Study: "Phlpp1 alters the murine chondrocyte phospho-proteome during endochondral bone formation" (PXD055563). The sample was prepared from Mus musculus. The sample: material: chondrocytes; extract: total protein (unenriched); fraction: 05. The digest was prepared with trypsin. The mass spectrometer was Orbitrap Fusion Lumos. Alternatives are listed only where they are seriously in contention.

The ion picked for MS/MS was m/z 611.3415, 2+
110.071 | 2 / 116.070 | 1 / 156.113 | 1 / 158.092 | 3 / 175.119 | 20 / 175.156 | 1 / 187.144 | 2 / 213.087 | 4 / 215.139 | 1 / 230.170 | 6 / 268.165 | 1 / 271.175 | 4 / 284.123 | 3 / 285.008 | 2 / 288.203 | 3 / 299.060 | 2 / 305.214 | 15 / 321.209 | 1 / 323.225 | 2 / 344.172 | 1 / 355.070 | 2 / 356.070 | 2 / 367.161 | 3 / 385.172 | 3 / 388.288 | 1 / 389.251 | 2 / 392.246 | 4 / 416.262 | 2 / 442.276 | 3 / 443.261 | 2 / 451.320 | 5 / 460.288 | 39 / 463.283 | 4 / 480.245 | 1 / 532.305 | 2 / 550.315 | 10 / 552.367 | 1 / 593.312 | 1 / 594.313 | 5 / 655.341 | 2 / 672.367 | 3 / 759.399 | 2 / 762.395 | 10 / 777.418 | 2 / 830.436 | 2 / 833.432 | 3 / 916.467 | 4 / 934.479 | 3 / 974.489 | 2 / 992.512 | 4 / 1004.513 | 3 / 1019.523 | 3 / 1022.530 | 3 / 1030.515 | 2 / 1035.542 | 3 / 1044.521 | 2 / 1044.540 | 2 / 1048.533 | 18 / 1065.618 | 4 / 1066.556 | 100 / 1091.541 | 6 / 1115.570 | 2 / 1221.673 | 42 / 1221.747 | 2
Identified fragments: {"y1 +R": 175.119, "y2 +I": 288.203, "y3 +T": 389.251, "y4 +A": 460.288, "y6 +PD": 672.367, "y7 +S": 759.399, "y8 +A": 830.436, "b1 +(+304.21)-S": 392.246, "b2 +A": 463.283, "b3 +S": 550.315, "b5 +PD": 762.395, "b6 +A": 833.432, "b7 +T": 934.479, "y1-NH3": 158.092, "y2-NH3": 271.175, "y4-H2O": 442.276, "y4-NH3": 443.261, "y6-NH3": 655.341, "b3-H2O": 532.305, "b7-H2O": 916.467, "p": 1221.673, "int. PDA": 284.123, "int. PDAT": 385.172, "cleaved tag": 305.214}
Match: (+304.21)-SASPDATIR
Confidence: very strong
Mass error: -0.1 ppm
Share of listed intensity explained: 47%
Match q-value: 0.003
From protein: Pre-mRNA-processing factor 19 (Prpf19, Q99KP6)
Cleavage: one end was not made by the enzyme
Order not fixed by the main ion series: P4-D5